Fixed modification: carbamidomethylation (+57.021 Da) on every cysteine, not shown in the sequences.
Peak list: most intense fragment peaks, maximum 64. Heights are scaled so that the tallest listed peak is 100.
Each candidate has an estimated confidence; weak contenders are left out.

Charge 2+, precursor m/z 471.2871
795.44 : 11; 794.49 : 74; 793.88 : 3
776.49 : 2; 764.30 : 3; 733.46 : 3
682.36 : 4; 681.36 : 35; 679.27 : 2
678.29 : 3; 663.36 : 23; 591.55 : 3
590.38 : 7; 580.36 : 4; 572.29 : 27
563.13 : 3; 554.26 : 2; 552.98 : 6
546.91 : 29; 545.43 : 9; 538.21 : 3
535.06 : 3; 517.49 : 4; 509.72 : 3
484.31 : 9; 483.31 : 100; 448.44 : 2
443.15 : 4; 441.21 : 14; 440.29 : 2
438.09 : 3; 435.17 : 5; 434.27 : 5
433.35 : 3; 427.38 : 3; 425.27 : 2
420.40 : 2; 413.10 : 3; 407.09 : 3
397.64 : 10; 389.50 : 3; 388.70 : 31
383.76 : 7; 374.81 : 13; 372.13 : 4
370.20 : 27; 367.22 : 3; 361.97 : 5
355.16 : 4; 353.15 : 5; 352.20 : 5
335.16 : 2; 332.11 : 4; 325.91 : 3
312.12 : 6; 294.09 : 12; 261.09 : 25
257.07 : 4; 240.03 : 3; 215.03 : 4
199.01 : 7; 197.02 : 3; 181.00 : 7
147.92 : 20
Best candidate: KQILPTLE (firm, 99%)
Modifications: none | Formula: C43H76N10O13 | Calculated monoisotopic mass: 940.5593 Da | Precursor error: +0.3 ppm | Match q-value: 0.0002 | Source protein: Protein phosphatase PP2A regulatory subunit A (paa1, Q9UT08) | Taxon: Schizosaccharomyces pombe | Order taken from the database: K1-Q2
Labelled peaks: {"y1": 147.92, "b2-NH3": 240.03, "b2": 257.07, "y2": 261.09, "b3-H2O": 352.20, "b3": 370.20, "b7-H2O(2+)": 388.70, "b7(2+)": 397.64, "y4-H2O": 441.21, "b4": 483.31, "b4 isotope": 484.31, "y5-H2O": 554.26, "y5": 572.29, "b5": 580.36, "b6-H2O": 663.36, "b6": 681.36, "b6 isotope": 682.36, "b7-H2O": 776.49, "b7": 794.49}

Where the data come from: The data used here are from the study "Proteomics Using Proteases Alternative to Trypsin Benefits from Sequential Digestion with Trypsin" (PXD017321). The origin of the sample is Schizosaccharomyces pombe OY26. Sample details: strain: oy26; material: whole cell lysate; extract: in-gel digest with GluC. Enzyme: Glu-C. Fragmentation was carried out by CID, with LTQ Orbitrap Elite as the instrument. Fragment tolerance: 0.5 m/z.